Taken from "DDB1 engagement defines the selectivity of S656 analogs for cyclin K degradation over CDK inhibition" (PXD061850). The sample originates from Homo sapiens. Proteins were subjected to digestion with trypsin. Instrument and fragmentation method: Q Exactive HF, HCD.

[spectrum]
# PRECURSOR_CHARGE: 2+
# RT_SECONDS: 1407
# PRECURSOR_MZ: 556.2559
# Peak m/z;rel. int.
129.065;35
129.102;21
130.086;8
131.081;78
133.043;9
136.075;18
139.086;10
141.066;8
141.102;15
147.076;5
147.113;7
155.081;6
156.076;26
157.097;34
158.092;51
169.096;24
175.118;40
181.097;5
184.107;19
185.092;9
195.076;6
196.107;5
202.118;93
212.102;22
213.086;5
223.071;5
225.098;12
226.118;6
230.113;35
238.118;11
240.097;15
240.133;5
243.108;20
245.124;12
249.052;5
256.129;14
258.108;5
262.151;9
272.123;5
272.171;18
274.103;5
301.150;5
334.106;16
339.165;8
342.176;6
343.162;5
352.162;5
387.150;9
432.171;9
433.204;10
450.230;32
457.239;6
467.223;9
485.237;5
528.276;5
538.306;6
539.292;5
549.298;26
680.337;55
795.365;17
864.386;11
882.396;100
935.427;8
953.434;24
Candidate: [Carbamidomethyl]-TASDMVSTSR
P(correct): 70%
Other candidates: something unlisted - 30%
Peak annotations: a(1) at 131.081; y(1)-NH3 at 158.092; y(1) at 175.118; a(2) at 202.118; b(2)-H2O at 212.102; b(2) at 230.113; y(2)-NH3 at 245.124; y(2) at 262.151; int. ASD at 274.103; int. SDM at 334.106; b(4) at 432.171; y(4)-NH3 at 433.204; y(4) at 450.230; y(5) at 549.298; y(6) at 680.337; y(7) at 795.365; y(8)-H2O at 864.386; y(8) at 882.396; y(9)-H2O at 935.427; y(9) at 953.434